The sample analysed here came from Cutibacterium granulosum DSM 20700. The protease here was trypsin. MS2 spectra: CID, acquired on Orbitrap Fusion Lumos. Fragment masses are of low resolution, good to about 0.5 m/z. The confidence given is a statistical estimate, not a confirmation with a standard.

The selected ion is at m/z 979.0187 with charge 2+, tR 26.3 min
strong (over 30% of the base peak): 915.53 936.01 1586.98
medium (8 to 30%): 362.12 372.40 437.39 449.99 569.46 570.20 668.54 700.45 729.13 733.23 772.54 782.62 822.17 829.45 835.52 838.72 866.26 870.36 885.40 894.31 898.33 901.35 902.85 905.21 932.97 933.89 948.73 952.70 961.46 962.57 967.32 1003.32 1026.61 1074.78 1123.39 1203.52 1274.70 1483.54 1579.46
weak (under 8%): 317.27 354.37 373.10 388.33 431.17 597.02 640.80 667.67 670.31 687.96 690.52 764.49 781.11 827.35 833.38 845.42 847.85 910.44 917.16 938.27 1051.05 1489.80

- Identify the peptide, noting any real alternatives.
  KKDPTIAEAASGQVDVEAK
Conf.: 0.99
Also possible: n/a

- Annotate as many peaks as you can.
  y11 1074.78
b5 570.20
y13 1274.70
y12 1203.52
y10 1003.32
b3 372.40
y8 845.42
b3-H2O 354.37
y8-H2O 827.35

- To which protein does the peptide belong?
  RNA polymerase sigma factor SigA (sigA, A0A9X5LT10), residues 139 to 157.

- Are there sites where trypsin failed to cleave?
  2 (after K1 and K2).